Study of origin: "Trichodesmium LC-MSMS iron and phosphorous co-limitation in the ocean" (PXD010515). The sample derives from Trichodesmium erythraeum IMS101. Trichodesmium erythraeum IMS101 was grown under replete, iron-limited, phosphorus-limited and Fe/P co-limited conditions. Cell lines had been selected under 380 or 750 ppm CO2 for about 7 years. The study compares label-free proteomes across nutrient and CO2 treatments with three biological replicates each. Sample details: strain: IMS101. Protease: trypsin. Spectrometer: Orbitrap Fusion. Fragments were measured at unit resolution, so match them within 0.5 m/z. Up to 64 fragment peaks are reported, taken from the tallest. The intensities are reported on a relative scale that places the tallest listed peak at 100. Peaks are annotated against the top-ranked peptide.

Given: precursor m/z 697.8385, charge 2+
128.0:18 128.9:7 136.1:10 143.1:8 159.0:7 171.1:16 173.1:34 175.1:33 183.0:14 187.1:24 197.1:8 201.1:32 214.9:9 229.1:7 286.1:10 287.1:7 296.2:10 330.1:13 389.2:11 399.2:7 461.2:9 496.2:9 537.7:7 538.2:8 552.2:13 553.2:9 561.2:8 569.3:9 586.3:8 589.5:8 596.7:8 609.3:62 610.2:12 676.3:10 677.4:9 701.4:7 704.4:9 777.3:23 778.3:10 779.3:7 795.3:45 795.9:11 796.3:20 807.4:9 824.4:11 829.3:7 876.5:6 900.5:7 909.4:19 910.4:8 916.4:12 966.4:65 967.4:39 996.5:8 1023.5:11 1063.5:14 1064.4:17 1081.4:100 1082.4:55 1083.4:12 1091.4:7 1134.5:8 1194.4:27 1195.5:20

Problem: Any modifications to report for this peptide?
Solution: No modification to report.

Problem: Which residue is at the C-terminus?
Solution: R, that is, arginine.

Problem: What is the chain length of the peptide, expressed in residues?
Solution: 12 residues in total.

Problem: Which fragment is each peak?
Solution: y1 +R at 175.1, y3 +VD at 389.2, y4 +Y at 552.2, y5 +G at 609.3, y6 +W at 795.3, y7 +N at 909.4, y8 +G at 966.4, y9 +D at 1081.4, y10 +I at 1194.4, b2 +VT at 201.1, y6-H2O at 777.3, y9-H2O at 1063.5, y9-NH3 at 1064.4, b2-H2O at 183.0, b3-H2O at 296.2, a2 at 173.1, a3 at 286.1, immonium Y at 136.1, immonium W at 159.0, y5 13C at 610.2, y7 13C at 910.4, y8 13C at 967.4, y9 13C at 1082.4, y10 13C at 1195.5

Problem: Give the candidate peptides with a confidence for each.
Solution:
1) VTIDGNWGYVDR, probability 99%

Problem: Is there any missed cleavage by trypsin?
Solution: Zero.

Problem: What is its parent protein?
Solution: KWG Leptospira (Tery_2057, Q113M6), residues 160 to 171.

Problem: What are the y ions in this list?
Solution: y1, y3, y4, y5, y6, y7, y8, y9 and y10.